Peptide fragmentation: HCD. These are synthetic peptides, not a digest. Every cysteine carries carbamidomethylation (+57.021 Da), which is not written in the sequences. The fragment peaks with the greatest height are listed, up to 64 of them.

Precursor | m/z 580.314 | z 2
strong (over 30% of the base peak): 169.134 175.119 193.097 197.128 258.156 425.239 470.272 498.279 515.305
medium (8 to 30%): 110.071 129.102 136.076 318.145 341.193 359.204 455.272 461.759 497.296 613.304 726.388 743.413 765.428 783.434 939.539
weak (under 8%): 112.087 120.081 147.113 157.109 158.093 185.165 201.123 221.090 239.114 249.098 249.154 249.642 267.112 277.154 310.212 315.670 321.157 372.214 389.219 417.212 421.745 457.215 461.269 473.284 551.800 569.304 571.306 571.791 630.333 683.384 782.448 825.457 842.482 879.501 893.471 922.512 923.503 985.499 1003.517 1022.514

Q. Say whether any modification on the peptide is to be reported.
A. Nope.

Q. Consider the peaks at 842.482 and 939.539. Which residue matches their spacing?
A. The distance between the peaks is 97.057, which fits the residue mass of proline (P), 97.053.

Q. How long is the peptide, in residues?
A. The peptide has 10 residues.

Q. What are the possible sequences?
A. GYPVLDPSRR (0.99)

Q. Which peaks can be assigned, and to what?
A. 175.119 y(1); 515.305 y(4); 630.333 y(5); 315.670 y(5)^2; 743.413 y(6); 372.214 y(6)^2; 842.482 y(7); 421.745 y(7)^2; 939.539 y(8); 470.272 y(8)^2; 551.800 y(9)^2; 221.090 b(2); 318.145 b(3); 417.212 b(4); 985.499 b(9); 157.109 y(1)-H2O; 158.093 y(1)-NH3; 497.296 y(4)-H2O; 498.279 y(4)-NH3; 613.304 y(5)-NH3; 726.388 y(6)-NH3; 825.457 y(7)-NH3; 922.512 y(8)-NH3; 461.269 y(8)-H2O^2; 461.759 y(8)-NH3^2; 193.097 a(2); 389.219 a(4); 571.306 precursor-H2O^2; 169.134 int(PV-CO); 197.128 int(PV); 310.212 int(PVL); 341.193 int(PSR); 425.239 int(PVLD); 112.087 R-NH3 immonium; 136.076 Y immonium

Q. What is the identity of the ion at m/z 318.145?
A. At m/z 318.145: b(3), corresponding to the first 3 residues (GYP), charge 1+.

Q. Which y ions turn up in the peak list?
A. y1, y4, y5, y6, y7, y8 and y9.

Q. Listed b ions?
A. b2, b3, b4 and b9.